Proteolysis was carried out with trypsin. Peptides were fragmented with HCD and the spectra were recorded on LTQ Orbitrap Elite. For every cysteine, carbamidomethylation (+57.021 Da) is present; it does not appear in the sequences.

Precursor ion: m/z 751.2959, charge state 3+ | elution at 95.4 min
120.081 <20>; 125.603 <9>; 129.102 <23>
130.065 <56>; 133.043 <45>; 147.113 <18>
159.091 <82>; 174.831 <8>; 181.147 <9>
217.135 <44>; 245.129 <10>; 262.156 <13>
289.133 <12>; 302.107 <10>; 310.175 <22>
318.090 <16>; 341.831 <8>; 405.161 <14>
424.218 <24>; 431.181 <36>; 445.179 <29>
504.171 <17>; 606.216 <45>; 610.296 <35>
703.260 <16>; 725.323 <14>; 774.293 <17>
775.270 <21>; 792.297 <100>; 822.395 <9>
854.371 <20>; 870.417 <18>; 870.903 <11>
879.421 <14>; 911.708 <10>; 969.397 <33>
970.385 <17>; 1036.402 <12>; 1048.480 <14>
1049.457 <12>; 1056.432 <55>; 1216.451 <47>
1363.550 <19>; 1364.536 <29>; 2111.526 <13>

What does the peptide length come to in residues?
Length: 17 residues.

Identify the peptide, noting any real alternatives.
CKDSDWPFCSDEDWNYK 0.99

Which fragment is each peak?
147.113 y1, 310.175 y2, 424.218 y3, 610.296 y4, 725.323 y5, 854.371 y6, 969.397 y7, 1056.432 y8, 1216.451 y9, 289.133 b2, 606.216 b5, 792.297 b6, 445.179 b7++, 1036.402 b8, 129.102 y1-H2O, 774.293 b6-H2O, 775.270 b6-NH3, 133.043 a1, 217.135 PF-CO internal, 245.129 PF internal, 318.090 DSD internal, 405.161 PFC internal, 504.171 DSDW internal, 120.081 imm(F), 159.091 imm(W)

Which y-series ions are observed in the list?
y1, y2, y3, y4, y5, y6, y7, y8 and y9.

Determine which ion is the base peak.
m/z 792.297 is b6: the first 6 residues (CKDSDW), charge 1+.

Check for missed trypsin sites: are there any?
Missed cleavages: 1; C-terminal to K2.